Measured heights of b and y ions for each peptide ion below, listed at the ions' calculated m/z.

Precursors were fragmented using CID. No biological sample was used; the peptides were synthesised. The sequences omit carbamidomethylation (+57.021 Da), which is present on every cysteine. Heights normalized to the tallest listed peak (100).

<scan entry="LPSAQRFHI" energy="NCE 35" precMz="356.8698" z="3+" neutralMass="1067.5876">
<x>211.144 429.733 469.254 478.259</x>
<rel>3 30 7 100</rel>
<ann>"b2" "y7++" "b8++" "y8++"</ann>
</scan>

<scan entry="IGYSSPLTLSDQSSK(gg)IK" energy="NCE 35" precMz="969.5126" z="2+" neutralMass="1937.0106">
<x>334.176 502.335 503.762 508.240 589.367 605.293 610.828 667.370 676.399 715.896 718.377 759.412 802.928 804.457 819.425 839.918 884.460 896.460 912.971 919.484 932.509 1006.516 1019.541 1119.600 1134.568 1220.648 1262.626 1333.732 1349.658 1430.785 1436.690 1517.817 1604.849 1678.828 1791.912</x>
<rel>2 5 1 4 8 2 1 1 14 26 5 18 11 25 6 2 14 10 13 23 12 99 2 43 11 48 3 7 2 100 1 12 3 4 3</rel>
<ann>"b3" "y3" "y8++" "b5" "y4" "b6" "y10++" "y11++" "y5" "y12++" "b7" "y13++" "y14++" "y6" "b8" "b15++" "y15++" "b16++" "y16++" "y7" "b9" "y8" "b10" "y9" "b11" "y10" "b12" "y11" "b13" "y12" "b14" "y13" "y14" "b15" "b16"</ann>
</scan>

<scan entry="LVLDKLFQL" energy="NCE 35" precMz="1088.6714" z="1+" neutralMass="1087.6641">
<x>441.271 569.366 648.408 682.450 763.435 829.518 876.519 957.577 975.587</x>
<rel>10 21 16 69 12 94 18 100 6</rel>
<ann>"b4" "b5" "y5" "b6" "y6" "b7" "y7" "b8" "y8"</ann>
</scan>

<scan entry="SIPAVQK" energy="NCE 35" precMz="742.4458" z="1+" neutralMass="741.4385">
<x>275.171 369.213 374.240 468.282 542.330 596.340</x>
<rel>5 2 5 3 100 2</rel>
<ann>"y2" "b4" "y3" "b5" "y5" "b6"</ann>
</scan>

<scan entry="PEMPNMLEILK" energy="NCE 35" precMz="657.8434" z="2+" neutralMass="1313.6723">
<x>227.103 260.197 358.143 373.281 373.728 430.749 455.196 479.276 502.324 544.796 569.239 615.408 700.279 746.448 813.363 860.491 942.406 957.544 1055.490 1088.584 1168.574 1217.627</x>
<rel>31 3 20 5 2 1 4 7 4 35 2 7 2 3 2 12 8 100 5 69 5 5</rel>
<ann>"b2" "y2" "b3" "y3" "y6++" "y7++" "b4" "y8++" "y4" "y9++" "b5" "y5" "b6" "y6" "b7" "y7" "b8" "y8" "b9" "y9" "b10" "y10"</ann>
</scan>

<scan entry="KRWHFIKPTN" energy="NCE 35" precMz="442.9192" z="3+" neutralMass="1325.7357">
<x>133.061 285.203 304.674 331.161 360.208 378.209 428.737 434.751 459.256 498.798 521.777 547.325 572.340 597.848 599.828 608.342 719.409 868.494</x>
<rel>11 5 100 32 32 89 16 42 42 26 11 32 68 58 26 53 37 5</rel>
<ann>"y1" "b2" "b4++" "y3" "y6++" "b5++" "y7++" "b6++" "y4" "b7++" "y8++" "b8++" "y5" "b9++" "y9++" "b4" "y6" "b6"</ann>
</scan>

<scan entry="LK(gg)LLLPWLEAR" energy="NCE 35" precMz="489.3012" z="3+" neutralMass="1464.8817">
<x>244.645 246.156 348.244 356.229 375.199 386.211 396.771 442.753 469.313 546.352 555.837 582.397 610.874 674.362 695.481 771.415 792.534 978.614</x>
<rel>2 10 4 1 12 100 10 3 1 10 1 7 1 6 40 8 1 2</rel>
<ann>"y4++" "y2" "b5++" "b2" "y3" "y6++" "b6++" "y7++" "b3" "b8++" "y9++" "b4" "b9++" "y5" "b5" "y6" "b6" "b7"</ann>
</scan>

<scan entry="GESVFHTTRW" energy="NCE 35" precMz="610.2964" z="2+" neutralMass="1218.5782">
<x>187.071 205.097 274.103 350.680 361.198 373.172 424.214 462.246 473.748 508.251 517.264 520.240 563.294 581.786 657.299 700.353 758.347 847.421 859.394 946.489 1015.496 1033.521</x>
<rel>5 2 9 12 6 7 24 20 7 100 90 3 64 1 23 94 9 80 3 6 4 10</rel>
<ann>"b2" "y1" "b3" "y5++" "y2" "b4" "y6++" "y3" "y7++" "b9++" "y8++" "b5" "y4" "y9++" "b6" "y5" "b7" "y6" "b8" "y7" "b9" "y8"</ann>
</scan>

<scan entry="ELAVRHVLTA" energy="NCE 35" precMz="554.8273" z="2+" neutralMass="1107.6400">
<x>191.103 243.134 304.187 314.171 353.703 398.245 403.255 413.239 433.764 459.780 490.306 510.303 540.314 569.341 696.415 706.399 795.484 805.468 866.521 918.552</x>
<rel>11 3 6 5 5 2 44 3 11 100 16 58 21 5 13 17 8 31 16 29</rel>
<ann>"y2" "b2" "y3" "b3" "b6++" "y7++" "y4" "b4" "y8++" "b8++" "y9++" "b9++" "y5" "b5" "y6" "b6" "y7" "b7" "y8" "b8"</ann>
</scan>

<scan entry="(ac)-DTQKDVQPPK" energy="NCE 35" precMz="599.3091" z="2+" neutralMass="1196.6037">
<x>244.166 259.092 341.218 342.190 387.151 406.237 469.277 470.267 477.730 515.246 520.790 568.345 630.273 683.372 729.341 811.467 857.400 939.526 954.453 1051.505</x>
<rel>15 2 84 12 2 3 6 4 2 1 100 23 17 34 9 27 32 1 4 1</rel>
<ann>"y2" "b2" "y3" "y6++" "b3" "y7++" "y4" "y8++" "b8++" "b4" "y9++" "y5" "b5" "y6" "b6" "y7" "b7" "y8" "b8" "b9"</ann>
</scan>

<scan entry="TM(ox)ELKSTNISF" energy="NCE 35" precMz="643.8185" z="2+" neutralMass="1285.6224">
<x>249.090 253.118 366.202 378.133 398.714 455.256 461.221 480.245 491.217 517.763 561.279 581.293 593.295 619.312 668.325 706.344 796.420 807.392 909.504 921.435 1034.519 1038.547 1121.551</x>
<rel>7 41 5 7 2 1 11 4 23 40 100 3 2 7 4 6 10 7 7 17 77 16 6</rel>
<ann>"b2" "y2" "y3" "b3" "y7++" "y8++" "b8++" "y4" "b4" "b9++" "b10++" "y5" "y10++" "b5" "y6" "b6" "y7" "b7" "y8" "b8" "b9" "y9" "b10"</ann>
</scan>

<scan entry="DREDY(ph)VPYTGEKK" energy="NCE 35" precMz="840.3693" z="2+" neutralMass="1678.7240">
<x>272.135 275.208 401.178 461.272 516.205 562.320 725.383 759.234 767.317 782.856 822.436 858.303 921.504 955.356 1118.419 1164.534 1219.467 1276.488 1279.561 1405.531 1408.603 1533.626</x>
<rel>3 2 5 7 22 10 8 15 5 87 100 47 3 1 21 15 4 3 4 25 2 11</rel>
<ann>"b2" "y2" "b3" "y4" "b4" "y5" "y6" "b5" "b12++" "y12++" "y7" "b6" "y8" "b7" "b8" "y9" "b9" "b10" "y10" "b11" "y11" "b12"</ann>
</scan>

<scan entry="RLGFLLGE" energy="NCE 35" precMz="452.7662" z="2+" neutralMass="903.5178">
<x>148.060 205.082 270.192 318.166 350.729 379.240 431.250 474.282 587.366 635.340 700.450 757.472</x>
<rel>11 53 2 22 3 10 9 8 34 1 100 26</rel>
<ann>"y1" "y2" "b2" "y3" "b6++" "b7++" "y4" "b4" "b5" "y6" "b6" "b7"</ann>
</scan>